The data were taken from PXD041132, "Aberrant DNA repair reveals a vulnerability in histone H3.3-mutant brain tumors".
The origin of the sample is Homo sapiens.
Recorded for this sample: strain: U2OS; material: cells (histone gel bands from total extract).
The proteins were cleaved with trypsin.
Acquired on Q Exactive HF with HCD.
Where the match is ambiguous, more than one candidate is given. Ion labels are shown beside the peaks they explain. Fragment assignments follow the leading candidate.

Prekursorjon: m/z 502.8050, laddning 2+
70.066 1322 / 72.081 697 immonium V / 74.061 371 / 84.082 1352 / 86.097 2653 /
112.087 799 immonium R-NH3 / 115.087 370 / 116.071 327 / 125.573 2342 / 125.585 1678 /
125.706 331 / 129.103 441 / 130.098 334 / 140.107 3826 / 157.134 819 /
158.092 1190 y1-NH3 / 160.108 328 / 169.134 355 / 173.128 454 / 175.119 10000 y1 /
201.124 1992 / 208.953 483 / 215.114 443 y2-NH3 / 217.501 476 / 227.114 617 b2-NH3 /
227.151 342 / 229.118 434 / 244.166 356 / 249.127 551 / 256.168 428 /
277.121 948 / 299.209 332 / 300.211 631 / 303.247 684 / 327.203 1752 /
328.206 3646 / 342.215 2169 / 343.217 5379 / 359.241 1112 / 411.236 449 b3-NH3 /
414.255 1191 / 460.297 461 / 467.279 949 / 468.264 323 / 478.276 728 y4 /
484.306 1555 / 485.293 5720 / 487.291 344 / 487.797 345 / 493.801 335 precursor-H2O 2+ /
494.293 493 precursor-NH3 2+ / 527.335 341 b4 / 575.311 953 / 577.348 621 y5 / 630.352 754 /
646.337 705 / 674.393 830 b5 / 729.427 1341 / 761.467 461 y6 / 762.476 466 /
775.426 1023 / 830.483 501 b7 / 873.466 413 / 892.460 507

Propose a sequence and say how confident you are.
#1 SRK(prop)VFVGR (probable, 90%)

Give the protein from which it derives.
TAR DNA-binding protein 43 (TARDBP, Q13148), residues 190 to 197.